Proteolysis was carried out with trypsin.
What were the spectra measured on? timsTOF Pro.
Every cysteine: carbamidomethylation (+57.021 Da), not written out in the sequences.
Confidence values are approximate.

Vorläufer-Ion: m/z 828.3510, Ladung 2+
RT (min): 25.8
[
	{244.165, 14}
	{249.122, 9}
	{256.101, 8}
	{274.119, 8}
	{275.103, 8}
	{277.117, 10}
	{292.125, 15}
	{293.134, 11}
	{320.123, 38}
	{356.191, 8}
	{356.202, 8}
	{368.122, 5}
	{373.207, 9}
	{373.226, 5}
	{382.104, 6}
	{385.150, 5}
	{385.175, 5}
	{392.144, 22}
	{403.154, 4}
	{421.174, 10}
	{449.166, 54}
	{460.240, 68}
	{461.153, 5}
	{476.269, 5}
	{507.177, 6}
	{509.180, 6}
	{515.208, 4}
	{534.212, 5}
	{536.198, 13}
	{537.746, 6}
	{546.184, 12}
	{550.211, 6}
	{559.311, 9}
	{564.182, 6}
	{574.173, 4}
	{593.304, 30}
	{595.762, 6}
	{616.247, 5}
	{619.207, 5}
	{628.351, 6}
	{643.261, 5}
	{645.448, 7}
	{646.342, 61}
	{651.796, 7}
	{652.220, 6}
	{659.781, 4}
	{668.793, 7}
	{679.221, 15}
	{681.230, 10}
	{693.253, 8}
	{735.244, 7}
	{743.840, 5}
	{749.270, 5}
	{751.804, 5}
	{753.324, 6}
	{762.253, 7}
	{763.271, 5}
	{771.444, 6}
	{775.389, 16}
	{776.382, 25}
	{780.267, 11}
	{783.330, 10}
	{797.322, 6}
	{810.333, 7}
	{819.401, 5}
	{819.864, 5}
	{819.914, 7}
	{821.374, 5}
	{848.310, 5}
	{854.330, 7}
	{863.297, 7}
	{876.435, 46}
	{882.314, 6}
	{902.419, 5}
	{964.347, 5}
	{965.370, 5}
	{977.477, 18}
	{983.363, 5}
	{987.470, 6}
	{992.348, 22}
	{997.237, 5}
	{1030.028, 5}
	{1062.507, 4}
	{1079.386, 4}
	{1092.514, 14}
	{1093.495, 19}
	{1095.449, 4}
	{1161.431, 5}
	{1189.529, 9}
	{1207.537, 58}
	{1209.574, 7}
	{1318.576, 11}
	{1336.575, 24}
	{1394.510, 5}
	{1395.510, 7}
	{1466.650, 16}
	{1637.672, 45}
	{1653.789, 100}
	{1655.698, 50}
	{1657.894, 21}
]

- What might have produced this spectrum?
  DGFEDDTTESVSEPK
Confidence: 99%

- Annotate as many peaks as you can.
  244.17 y2
373.21 y3
460.24 y4
559.31 y5
646.34 y6
775.39 y7
876.44 y8
977.48 y9
1092.51 y10
1207.54 y11
1336.58 y12
668.79 y12 2+
320.12 b3
449.17 b4
679.22 b6
780.27 b7
537.75 y10-H2O 2+
1189.53 y11-H2O
595.76 y11-NH3 2+
1318.58 y12-H2O
659.78 y12-H2O 2+
546.18 b5-H2O
762.25 b7-H2O
863.30 b8-H2O
992.35 b9-H2O
1079.39 b10-H2O
1394.51 b13-H2O
292.13 a3
421.17 a4
1655.70 precursor
249.12 internal FE-CO
277.12 internal FE
392.14 internal FED
461.15 internal EDDT
1395.51 b13-H2O isotope

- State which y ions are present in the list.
  y2, y3, y4, y5, y6, y7, y8, y9, y10, y11 and y12.

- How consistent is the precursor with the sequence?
  Compared with the calculated m/z (828.3496), the error amounts to +1.7 ppm.

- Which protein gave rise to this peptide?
  Zinc metallohydrolase, glyoxalase II family (CCNA_00399, A0A0H3C3I8), residues 3 to 17.

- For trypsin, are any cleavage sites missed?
  No, none.